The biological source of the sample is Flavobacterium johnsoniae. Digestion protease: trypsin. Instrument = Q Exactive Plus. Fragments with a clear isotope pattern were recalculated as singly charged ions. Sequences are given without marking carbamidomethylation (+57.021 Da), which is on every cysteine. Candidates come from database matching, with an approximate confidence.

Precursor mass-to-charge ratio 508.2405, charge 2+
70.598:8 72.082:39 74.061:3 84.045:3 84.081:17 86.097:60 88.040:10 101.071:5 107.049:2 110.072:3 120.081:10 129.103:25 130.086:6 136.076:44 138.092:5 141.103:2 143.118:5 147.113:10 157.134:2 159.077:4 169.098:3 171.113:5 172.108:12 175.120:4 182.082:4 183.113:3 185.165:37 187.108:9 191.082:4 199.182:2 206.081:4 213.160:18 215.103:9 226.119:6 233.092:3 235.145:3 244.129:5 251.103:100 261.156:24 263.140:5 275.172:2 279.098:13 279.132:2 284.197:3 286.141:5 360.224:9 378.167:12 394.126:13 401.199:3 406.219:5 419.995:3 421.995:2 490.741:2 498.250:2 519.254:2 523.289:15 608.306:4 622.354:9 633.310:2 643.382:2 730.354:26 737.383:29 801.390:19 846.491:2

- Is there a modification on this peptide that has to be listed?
  Negative.

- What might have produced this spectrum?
  DYDVYVNK
Reliability: secure, 99%
Competing matches: none close

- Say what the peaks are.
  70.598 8 ?
72.082 39 imm V
74.061 3 ?
84.045 3 ?
84.081 17 imm K-NH3
86.097 60 ?
88.040 10 a1
101.071 5 ?
107.049 2 ?
110.072 3 ?
120.081 10 ?
129.103 25 y1-H2O
130.086 6 y1-NH3
136.076 44 imm Y
138.092 5 ?
141.103 2 ?
143.118 5 ?
147.113 10 y1
157.134 2 ?
159.077 4 ?
169.098 3 ?
171.113 5 ?
172.108 12 ?
175.120 4 ?
182.082 4 ?
183.113 3 ?
185.165 37 ?
187.108 9 internal-DV-CO
191.082 4 ?
199.182 2 ?
206.081 4 ?
213.160 18 ?
215.103 9 internal-DV
226.119 6 ?
233.092 3 ?
235.145 3 internal-VY-CO
244.129 5 y2-NH3
251.103 100 a2
261.156 24 y2
263.140 5 internal-VY
275.172 2 ?
279.098 13 b2
279.132 2 ?
284.197 3 ?
286.141 5 ?
360.224 9 y3
378.167 12 internal-YDV
394.126 13 b3
401.199 3 ?
406.219 5 ?
419.995 3 ?
421.995 2 ?
490.741 2 ?
498.250 2 ?
519.254 2 ?
523.289 15 y4
608.306 4 ?
622.354 9 y5
633.310 2 ?
643.382 2 ?
730.354 26 ?
737.383 29 y6
801.390 19 ?
846.491 2 ?

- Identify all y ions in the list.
  y1, y2, y3, y4, y5 and y6.